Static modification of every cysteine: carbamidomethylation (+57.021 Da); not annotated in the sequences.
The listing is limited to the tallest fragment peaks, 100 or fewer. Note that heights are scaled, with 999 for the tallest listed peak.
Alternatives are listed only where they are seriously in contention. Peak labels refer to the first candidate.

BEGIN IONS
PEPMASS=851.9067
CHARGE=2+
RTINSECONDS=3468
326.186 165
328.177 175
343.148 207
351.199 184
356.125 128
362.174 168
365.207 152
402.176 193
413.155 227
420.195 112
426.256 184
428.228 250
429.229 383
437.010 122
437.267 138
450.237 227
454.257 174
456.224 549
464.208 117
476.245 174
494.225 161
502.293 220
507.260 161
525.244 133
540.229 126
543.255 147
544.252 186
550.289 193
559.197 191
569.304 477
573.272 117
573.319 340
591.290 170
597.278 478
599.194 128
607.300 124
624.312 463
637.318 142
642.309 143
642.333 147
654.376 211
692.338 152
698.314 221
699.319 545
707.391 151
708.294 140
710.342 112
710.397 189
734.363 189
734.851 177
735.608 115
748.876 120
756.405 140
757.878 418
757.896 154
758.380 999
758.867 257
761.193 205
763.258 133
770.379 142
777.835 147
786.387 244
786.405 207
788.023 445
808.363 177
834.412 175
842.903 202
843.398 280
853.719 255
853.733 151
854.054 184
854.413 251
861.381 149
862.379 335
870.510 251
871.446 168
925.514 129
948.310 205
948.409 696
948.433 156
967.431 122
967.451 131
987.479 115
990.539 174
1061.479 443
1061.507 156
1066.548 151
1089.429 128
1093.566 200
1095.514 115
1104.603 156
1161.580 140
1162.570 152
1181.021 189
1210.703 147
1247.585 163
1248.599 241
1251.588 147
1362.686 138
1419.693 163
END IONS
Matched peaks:
597.278 y4+
861.381 y6+ +YT
948.433 y7+ +S
1061.507 y8+ +L
1247.585 y10+ +SV
624.312 y10++
757.896 y13++ +PGL
786.405 y14++ +G
343.148 b4+
456.224 b5+ +L
543.255 b6+ +S
642.333 b7+ +V
748.876 y13-H2O++
525.244 b6-H2O+
987.479 b10-H2O+
1251.588 b12-H2O+
842.903 precursor-H2O++
843.398 precursor-NH3++
1248.599 y10+ isotope
Possible identities:
1) MGPGLSVLSYTYVCR - 99%
Calculated mass: 1701.8218 Da | Precursor mass error: -13.5 ppm | Explained intensity: 20% | Cleavages seen: 9 of 14 | Residues the ladder does not order: P3-G4, Y10-T11, Y12-R15

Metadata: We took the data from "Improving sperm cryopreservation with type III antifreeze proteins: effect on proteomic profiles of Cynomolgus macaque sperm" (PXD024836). Sample conditions: organism: Macaca fascicularis; material: sperm. Peptides were generated by digestion with trypsin. Data acquired on timsTOF Pro.